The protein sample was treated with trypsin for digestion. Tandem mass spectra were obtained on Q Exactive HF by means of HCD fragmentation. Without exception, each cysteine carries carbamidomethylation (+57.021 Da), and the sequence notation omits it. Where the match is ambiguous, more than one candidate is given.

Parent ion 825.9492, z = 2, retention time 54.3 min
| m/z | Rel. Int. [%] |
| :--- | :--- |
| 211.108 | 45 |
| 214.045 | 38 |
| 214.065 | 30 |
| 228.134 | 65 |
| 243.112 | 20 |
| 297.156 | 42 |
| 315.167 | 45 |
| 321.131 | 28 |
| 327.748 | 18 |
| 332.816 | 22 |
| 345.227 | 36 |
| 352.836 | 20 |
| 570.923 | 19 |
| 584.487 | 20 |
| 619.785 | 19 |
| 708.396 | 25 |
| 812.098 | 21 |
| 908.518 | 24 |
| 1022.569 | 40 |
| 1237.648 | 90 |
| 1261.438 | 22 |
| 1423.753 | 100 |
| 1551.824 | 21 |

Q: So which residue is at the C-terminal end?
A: Arginine (R)

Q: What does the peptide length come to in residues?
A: Its length is 14 residues.

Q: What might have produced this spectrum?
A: VQSVSQNK(+72.02)SYLAVR [strong, 90%]

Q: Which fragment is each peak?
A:
* 345.227 = y3
* 708.396 = y6
* 908.518 = y7
* 1022.569 = y8
* 1237.648 = y10
* 1423.753 = y12
* 1551.824 = y13
* 228.134 = b2
* 315.167 = b3
* 211.108 = b2-NH3
* 297.156 = b3-H2O

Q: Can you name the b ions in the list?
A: b2 and b3.

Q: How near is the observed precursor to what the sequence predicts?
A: Referenced to the computed m/z of 825.9441, the error is +6.2 ppm.